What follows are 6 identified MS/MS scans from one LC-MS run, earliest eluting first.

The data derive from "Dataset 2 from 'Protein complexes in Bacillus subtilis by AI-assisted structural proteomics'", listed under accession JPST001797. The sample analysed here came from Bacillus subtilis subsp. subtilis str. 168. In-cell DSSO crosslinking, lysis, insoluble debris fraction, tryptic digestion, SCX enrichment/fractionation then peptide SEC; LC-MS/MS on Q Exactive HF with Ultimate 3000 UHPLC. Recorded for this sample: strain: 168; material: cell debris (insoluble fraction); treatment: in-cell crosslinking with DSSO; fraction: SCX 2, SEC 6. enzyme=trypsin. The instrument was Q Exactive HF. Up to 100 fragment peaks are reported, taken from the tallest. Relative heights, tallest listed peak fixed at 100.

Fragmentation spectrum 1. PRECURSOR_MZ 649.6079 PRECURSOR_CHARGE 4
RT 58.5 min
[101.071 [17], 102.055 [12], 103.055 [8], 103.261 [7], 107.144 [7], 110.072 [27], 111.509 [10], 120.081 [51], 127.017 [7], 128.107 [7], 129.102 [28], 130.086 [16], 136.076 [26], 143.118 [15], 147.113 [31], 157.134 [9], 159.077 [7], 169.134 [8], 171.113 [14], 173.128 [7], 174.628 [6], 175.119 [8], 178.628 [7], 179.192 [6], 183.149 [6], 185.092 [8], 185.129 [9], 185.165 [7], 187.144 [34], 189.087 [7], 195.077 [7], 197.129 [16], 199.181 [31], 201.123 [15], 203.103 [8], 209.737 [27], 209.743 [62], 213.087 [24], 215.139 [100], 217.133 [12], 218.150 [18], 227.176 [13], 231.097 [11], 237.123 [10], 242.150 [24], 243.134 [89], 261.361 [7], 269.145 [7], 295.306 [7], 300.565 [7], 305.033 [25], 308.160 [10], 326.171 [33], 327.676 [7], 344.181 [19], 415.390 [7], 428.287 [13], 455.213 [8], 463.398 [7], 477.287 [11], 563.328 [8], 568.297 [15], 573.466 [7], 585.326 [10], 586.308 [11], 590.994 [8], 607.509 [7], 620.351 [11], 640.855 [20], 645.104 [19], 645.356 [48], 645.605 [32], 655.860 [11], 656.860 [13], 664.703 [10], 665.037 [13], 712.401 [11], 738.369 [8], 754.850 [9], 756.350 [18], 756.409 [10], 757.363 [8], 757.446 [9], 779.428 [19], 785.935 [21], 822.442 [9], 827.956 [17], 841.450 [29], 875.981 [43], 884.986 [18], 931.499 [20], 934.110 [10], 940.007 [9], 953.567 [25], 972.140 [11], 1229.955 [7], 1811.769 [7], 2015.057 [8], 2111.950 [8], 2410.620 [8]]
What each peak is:
147.113	y1+ +K
218.150	y2+ +A
428.287	y4+ +PL
757.446	y7+ +EIS
953.567	y9+ +PV
477.287	y9++
655.860	y12++ +YGH
712.401	y13++ +I
785.935	y14++ +F
884.986	y16++ +PT
243.134	b2+ +IE
586.308	b5+ +ETL
129.102	y1-H2O+
130.086	y1-NH3+
201.123	y2-NH3+
875.981	y16-H2O++
940.007	y17-H2O++
455.213	b4-H2O+
568.297	b5-H2O+
215.139	a2+
344.181	a3+
645.104	precursor-H2O++++
645.356	precursor-NH3++++
157.134	int LA-CO
169.134	int PV-CO
185.092	int SP
185.129	int LA
197.129	int PV
199.181	int LI-CO
203.103	int ET-CO
213.087	int ET-H2O
227.176	int LI
231.097	int ET
242.150	int IQ
308.160	int PVE-H2O
326.171	int PVE
101.071	Imm-Q
102.055	Imm-E
110.072	Imm-H
120.081	Imm-F
136.076	Imm-Y
645.605	precursor-NH3++++ iso1
Candidates, best first:
- IEETLIQPTFIYGHPVEISPLAK [very high]
PTMs: none
Calculated mass: 2594.3996 Da
Organism: Bacillus subtilis

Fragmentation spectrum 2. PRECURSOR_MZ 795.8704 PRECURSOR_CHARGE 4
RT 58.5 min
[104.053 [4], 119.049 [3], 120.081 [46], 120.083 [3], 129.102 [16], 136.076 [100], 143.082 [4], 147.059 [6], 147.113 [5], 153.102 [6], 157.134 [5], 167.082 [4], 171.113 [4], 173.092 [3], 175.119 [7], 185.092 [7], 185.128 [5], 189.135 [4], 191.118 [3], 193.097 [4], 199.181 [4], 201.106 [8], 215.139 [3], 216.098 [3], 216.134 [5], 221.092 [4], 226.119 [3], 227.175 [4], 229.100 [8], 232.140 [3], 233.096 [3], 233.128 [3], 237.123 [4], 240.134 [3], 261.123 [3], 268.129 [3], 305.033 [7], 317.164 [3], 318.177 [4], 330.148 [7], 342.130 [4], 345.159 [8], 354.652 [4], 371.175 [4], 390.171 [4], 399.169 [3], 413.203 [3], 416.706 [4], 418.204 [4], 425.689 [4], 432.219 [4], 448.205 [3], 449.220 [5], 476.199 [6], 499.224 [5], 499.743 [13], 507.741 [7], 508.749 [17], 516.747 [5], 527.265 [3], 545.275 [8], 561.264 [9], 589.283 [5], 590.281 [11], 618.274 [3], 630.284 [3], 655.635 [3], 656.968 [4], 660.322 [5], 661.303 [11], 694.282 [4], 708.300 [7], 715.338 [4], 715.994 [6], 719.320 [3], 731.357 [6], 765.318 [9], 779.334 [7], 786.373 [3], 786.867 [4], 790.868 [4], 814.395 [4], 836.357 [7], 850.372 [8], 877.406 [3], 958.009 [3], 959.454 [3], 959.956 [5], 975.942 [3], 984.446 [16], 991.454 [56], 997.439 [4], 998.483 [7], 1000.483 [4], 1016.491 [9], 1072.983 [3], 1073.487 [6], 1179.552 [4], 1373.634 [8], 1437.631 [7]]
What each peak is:
175.119	y1+ +R
418.204	y3+ +NE
694.282	y5+ +M[+15.9949]E
765.318	y6+ +A
836.357	y7+ +A
171.113	b2+ +IG
345.159	b3+ +C[+71.0371]
476.199	b4+ +M
589.283	b5+ +I
660.322	b6+ +A
731.357	b7+ +A
630.284	y5-CH4SO+
153.102	b2-H2O+
814.395	b8-H2O+
1016.491	b10-H2O+
1179.552	b11-H2O+
317.164	a3+
448.205	a4+
342.130	int PED
104.053	Imm-M
120.081	Imm-F
136.076	Imm-Y
Candidates, best first:
- IGC[+71.0371]MIAATTTYPM[+15.9949]TSKPEDVFAAM[+15.9949]ENER [high]
Organism: Bacillus subtilis

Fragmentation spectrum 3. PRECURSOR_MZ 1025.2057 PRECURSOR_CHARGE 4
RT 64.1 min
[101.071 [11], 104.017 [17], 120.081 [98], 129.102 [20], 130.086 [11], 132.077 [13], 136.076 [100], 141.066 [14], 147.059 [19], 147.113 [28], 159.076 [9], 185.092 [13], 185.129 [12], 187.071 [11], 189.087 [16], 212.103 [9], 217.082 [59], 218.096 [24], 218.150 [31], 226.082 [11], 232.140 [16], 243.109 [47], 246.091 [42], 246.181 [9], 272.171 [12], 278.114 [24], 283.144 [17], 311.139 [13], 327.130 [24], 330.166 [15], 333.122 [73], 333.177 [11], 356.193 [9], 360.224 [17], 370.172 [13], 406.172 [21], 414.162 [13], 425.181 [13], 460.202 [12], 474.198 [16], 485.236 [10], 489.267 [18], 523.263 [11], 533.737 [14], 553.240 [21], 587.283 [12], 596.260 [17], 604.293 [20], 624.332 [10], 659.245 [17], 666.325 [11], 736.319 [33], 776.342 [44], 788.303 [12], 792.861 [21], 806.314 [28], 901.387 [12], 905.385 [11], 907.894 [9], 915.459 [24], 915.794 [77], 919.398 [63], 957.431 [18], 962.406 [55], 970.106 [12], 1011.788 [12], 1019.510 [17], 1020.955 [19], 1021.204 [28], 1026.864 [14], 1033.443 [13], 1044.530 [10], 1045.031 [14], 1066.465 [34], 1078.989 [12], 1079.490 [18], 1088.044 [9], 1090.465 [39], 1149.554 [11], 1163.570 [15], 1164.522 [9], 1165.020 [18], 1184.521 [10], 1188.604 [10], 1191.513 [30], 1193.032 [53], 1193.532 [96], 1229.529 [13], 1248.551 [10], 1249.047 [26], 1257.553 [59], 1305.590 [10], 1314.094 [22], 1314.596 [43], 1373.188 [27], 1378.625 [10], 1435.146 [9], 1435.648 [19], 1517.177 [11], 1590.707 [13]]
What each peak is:
147.113	y1+ +K
246.181	y2+ +V
360.224	y3+ +N
489.267	y4+ +E
604.293	y5+ +D
776.342	y7+ +GD
905.385	y8+ +E
962.406	y9+ +G
1033.443	y10+ +A
1090.465	y11+ +G
1191.513	y12+ +T
596.260	y12++
907.894	y18++
957.431	y19++ +V
1078.989	y22++ +GSV
1164.522	y24++ +GN
1193.032	y25++ +G
1257.553	y26++ +E
1314.094	y27++ +L
1435.146	y29++ +NQ
246.091	b2+ +C[+71.0371]A
333.122	b3+ +S
659.245	b6+ +PND
806.314	b7+ +F
919.398	b8+ +I
1066.465	b9+ +F
1229.529	b10+ +Y
129.102	y1-H2O+
130.086	y1-NH3+
1184.521	y25-NH3++
1248.551	y26-H2O++
1249.047	y26-NH3++
1305.590	y27-NH3++
788.303	b7-H2O+
901.387	b8-H2O+
147.059	a1+
218.096	a2+
1020.955	precursor-NH3++++
141.066	int AS-H2O
159.076	int AS
185.092	int SP
187.071	int EG
212.103	int PN
243.109	int NQ
278.114	int YN
283.144	int FY-CO
311.139	int FY
327.130	int PND
356.193	int NQL
370.172	int ASPN
406.172	int YNQ
414.162	int SPND
425.181	int FYN
474.198	int PNDF
485.236	int NQLE
553.240	int FYNQ
587.283	int PNDFI
101.071	Imm-Q
120.081	Imm-F
136.076	Imm-Y
1021.204	precursor-NH3++++ iso1
1079.490	y22++ iso1
1165.020	y24++ iso1
1193.532	y25++ iso1
1314.596	y27++ iso1
1435.648	y29++ iso1
Candidates, best first:
- C[+71.0371]ASPNDFIFYNQLEGGNGSVVHSGDNLTGAGEGDDENVK [high]
Organism: Bacillus subtilis

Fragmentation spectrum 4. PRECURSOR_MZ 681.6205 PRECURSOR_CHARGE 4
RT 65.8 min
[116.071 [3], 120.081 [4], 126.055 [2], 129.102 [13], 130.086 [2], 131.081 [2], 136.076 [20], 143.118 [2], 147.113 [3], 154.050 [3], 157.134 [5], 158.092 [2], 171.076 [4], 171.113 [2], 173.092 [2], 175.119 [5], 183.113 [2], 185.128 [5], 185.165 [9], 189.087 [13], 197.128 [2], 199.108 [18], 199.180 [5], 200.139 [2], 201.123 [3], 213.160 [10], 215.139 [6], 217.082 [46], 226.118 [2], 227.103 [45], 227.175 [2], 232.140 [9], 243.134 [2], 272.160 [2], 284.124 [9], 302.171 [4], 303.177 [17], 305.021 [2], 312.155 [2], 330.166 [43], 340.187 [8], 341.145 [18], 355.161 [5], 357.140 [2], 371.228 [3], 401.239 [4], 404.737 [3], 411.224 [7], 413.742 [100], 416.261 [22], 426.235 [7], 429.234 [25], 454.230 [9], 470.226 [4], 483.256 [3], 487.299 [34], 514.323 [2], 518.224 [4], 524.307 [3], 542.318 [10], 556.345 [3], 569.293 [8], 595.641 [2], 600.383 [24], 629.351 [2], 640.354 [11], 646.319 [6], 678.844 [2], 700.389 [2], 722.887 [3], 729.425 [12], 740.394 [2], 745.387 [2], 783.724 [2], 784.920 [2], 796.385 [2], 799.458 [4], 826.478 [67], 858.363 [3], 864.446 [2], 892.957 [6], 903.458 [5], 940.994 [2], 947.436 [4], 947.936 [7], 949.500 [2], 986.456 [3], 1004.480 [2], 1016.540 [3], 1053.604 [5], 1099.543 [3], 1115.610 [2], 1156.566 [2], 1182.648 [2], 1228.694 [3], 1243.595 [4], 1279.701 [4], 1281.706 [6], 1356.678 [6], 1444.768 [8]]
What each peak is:
175.119	y1+ +R
232.140	y2+ +G
303.177	y3+ +A
416.261	y4+ +L
487.299	y5+ +A
600.383	y6+ +I
729.425	y7+ +E
826.478	y8+ +P
413.742	y8++
1053.604	y11+ +GGL
1182.648	y12+ +E
1279.701	y13+ +P
640.354	y13++
217.082	b2+ +SE
330.166	b3+ +I
429.234	b4+ +V
542.318	b5+ +I
629.351	b6+ +S
700.389	b7+ +A
799.458	b8+ +V
1281.706	b12+
1444.768	b13+ +Y
722.887	b13++
864.446	b16++ +PEG
892.957	b17++ +G
949.500	b18++ +L
158.092	y1-NH3+
404.737	y8-H2O++
312.155	b3-H2O+
411.224	b4-H2O+
524.307	b5-H2O+
940.994	b18-NH3++
189.087	a2+
302.171	a3+
401.239	a4+
514.323	a5+
143.118	int AV-CO
157.134	int IA-CO
171.113	int AV
183.113	int IS-H2O
185.128	int IA
185.165	int IV-CO
199.108	int PE-CO
201.123	int IS
213.160	int IV
215.139	int EI-CO
227.103	int PE
243.134	int EI
272.160	int ISA
284.124	int PEG
340.187	int LPE
341.145	int PEGG
355.161	int PEQ
371.228	int VISA
454.230	int PEGGL
483.256	int KPEQ
518.224	int PEQY
136.076	Imm-Y
Candidates, best first:
- SEIVISAVKPEQYPEGGLPEIALAGR [very high]
PTMs: none
Calculated mass: 2722.4541 Da
Organism: Bacillus subtilis

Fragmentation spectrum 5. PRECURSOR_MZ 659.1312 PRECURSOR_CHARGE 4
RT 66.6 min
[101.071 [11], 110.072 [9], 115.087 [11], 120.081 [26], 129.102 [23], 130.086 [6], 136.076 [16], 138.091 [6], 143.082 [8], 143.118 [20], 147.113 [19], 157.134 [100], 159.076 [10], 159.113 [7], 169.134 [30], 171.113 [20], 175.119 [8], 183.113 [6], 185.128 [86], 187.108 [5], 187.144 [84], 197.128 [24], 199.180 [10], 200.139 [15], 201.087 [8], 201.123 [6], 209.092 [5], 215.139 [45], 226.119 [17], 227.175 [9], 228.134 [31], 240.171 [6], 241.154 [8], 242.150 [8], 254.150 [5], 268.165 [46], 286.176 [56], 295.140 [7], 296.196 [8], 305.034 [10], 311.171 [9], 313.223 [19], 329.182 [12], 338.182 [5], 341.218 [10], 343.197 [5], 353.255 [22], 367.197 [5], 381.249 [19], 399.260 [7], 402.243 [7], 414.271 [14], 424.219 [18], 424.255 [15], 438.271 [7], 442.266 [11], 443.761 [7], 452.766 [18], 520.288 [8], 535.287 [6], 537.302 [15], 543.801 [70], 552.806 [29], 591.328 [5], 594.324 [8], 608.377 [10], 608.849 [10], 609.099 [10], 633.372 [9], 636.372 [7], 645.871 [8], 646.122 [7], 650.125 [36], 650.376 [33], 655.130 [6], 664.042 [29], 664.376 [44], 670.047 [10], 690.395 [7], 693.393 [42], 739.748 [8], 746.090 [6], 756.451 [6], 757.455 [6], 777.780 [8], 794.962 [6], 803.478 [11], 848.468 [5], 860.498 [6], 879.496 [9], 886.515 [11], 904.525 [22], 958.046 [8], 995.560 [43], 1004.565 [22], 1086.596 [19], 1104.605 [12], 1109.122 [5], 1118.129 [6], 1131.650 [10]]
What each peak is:
147.113	y1+ +K
367.197	y3+ +GY
424.219	y4+ +G
537.302	y5+ +L
636.372	y6+ +V
693.393	y7+ +G
879.496	y9+ +SV
1104.605	y11+ +PQ
552.806	y11++
1004.565	y20++
670.047	y20+++
1118.129	y23++ +GGI
185.128	b2+ +AL
286.176	b3+ +T
399.260	b4+ +L
129.102	y1-H2O+
130.086	y1-NH3+
1086.596	y11-H2O+
543.801	y11-H2O++
594.324	y12-H2O++
995.560	y20-H2O++
1109.122	y23-H2O++
268.165	b3-H2O+
381.249	b4-H2O+
438.271	b5-H2O+
608.377	b7-H2O+
756.451	b16-H2O++
157.134	a2+
143.118	int LG-CO
159.113	int VS-CO
169.134	int PV-CO
171.113	int LG
187.108	int VS
187.144	int LT-CO
197.128	int PV
215.139	int LT
226.119	int PQ
228.134	int LGG
296.196	int PVV
329.182	int TLGG
338.182	int SHL
341.218	int LGGI
343.197	int SVGV
520.288	int PVVSH
633.372	int PVVSHL
101.071	Imm-Q
110.072	Imm-H
136.076	Imm-Y
Candidates, best first:
- ALTLGGIPVVSHLGLTPQSVGVLGGYK [high]
PTMs: none
Calculated mass: 2632.4952 Da
Organism: Bacillus subtilis

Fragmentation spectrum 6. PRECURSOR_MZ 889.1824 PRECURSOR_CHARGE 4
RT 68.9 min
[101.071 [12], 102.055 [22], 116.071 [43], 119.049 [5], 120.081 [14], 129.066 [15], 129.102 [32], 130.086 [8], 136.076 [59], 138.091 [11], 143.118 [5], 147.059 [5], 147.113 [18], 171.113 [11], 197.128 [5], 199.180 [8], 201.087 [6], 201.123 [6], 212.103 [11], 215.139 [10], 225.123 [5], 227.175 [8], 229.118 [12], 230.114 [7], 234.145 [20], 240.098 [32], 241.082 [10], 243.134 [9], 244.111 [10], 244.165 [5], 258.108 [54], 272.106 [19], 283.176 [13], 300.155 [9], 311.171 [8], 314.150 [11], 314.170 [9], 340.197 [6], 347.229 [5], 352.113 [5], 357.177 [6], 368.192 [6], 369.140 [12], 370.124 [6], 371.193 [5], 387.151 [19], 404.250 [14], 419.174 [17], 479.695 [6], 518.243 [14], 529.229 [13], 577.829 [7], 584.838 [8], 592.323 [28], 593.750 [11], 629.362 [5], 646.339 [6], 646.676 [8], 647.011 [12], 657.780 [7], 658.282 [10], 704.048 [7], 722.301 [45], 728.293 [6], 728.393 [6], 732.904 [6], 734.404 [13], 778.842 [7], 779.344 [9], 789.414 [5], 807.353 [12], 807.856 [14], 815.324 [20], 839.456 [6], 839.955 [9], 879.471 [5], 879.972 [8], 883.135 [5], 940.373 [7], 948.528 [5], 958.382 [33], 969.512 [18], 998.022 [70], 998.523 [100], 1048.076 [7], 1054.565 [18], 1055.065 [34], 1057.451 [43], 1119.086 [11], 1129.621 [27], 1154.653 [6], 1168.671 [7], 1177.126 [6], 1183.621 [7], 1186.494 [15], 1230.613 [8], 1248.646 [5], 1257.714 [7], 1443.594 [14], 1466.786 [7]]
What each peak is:
147.113	y1+ +K
234.145	y2+ +S
347.229	y3+ +I
404.250	y4+ +G
734.404	y8+
1129.621	y12+
1257.714	y13+ +K
629.362	y13++
839.456	y16++ +C[+71.0371]FV
592.323	y17+++ +P
969.512	y18++ +Y
646.676	y18+++
998.022	y19++ +G
1054.565	y20++ +L
1119.086	y21++ +E
129.102	y1-H2O+
130.086	y1-NH3+
879.471	y17-NH3++
815.324	b7-NH3+
300.155	int ELG
357.177	int VEQ
369.140	int EQE-H2O
371.193	int QEL
387.151	int EQE
419.174	int PC[+71.0371]F
518.243	int PC[+71.0371]FV
646.339	int PC[+71.0371]FVK
101.071	Imm-Q
102.055	Imm-E
120.081	Imm-F
136.076	Imm-Y
647.011	y18+++ iso1
839.955	y16++ iso1
879.972	y17-NH3++ iso1
998.523	y19++ iso1
1055.065	y20++ iso1
Candidates, best first:
- SPKESC[+71.0371]EEVEQELGYPC[+71.0371]FVKPANLGSSVGISK [high]